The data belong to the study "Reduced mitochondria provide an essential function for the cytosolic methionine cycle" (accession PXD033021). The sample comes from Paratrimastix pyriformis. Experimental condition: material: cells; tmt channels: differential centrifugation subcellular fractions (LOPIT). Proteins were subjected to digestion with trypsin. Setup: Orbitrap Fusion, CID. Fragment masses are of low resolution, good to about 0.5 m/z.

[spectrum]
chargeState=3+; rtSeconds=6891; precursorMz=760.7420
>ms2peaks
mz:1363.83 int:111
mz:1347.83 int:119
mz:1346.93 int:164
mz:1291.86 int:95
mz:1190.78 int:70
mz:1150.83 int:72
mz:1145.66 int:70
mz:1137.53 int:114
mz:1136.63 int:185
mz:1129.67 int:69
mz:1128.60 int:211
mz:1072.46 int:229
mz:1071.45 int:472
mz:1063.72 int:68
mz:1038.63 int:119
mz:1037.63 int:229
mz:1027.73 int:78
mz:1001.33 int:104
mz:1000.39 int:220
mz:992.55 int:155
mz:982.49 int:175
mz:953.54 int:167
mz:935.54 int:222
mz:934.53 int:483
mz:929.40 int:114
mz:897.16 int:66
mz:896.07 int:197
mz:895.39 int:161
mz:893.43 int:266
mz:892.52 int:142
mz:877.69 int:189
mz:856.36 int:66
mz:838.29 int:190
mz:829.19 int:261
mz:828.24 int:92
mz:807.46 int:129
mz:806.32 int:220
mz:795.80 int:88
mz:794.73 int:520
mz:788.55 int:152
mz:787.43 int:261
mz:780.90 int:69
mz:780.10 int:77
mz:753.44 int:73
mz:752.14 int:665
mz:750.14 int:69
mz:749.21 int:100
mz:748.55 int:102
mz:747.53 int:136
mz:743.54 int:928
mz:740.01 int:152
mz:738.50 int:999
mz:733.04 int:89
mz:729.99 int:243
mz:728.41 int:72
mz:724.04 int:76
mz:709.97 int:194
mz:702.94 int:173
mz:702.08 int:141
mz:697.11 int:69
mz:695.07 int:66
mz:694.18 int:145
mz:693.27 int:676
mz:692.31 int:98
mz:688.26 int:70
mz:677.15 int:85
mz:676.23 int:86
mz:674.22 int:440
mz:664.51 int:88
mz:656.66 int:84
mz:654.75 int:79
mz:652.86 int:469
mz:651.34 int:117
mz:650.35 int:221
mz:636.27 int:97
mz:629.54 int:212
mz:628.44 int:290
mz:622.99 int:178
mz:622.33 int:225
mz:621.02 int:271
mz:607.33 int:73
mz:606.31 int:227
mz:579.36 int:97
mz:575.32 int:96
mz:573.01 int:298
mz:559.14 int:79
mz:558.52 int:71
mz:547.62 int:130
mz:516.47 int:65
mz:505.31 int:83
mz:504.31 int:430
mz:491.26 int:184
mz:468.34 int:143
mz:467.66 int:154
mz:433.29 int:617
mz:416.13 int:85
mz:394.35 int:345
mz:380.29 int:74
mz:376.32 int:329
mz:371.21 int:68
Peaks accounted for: 376.32 y1, 394.35 b5++, 491.26 y2, 516.47 b7++, 573.01 b8++, 579.36 b3, 606.31 y3, 607.33 y3 isotope, 650.35 b4, 651.34 b4 isotope, 674.22 y10++, 693.27 y4, 694.18 y4 isotope, 747.53 y11++, 787.43 b5, 788.55 b5 isotope, 794.73 b12++, 806.32 y5, 807.46 y5 isotope, 838.29 b13++, 895.39 b14++, 934.53 b6, 935.54 b6 isotope, 982.49 y15++, 1037.63 y7, 1038.63 y7 isotope, 1136.63 y8, 1137.53 y8 isotope
Hits:
  (+229.16)-SVYAHFPIVC(+57.02)AISDDK(+229.16) (0.99)
Molecular formula: C98[13C]8H164N22[15N]2O29S
Calculated monoisotopic mass: 2279.2026 Da
Error: +0.7 ppm
Explained intensity: 34%
Backbone bonds with an ion: 13 of 15
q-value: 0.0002
Protein: 60S ribosomal protein L9 (PAPYR_7380, A0ABQ8UD58)
Position in protein: 91-106
Taxon: Paratrimastix pyriformis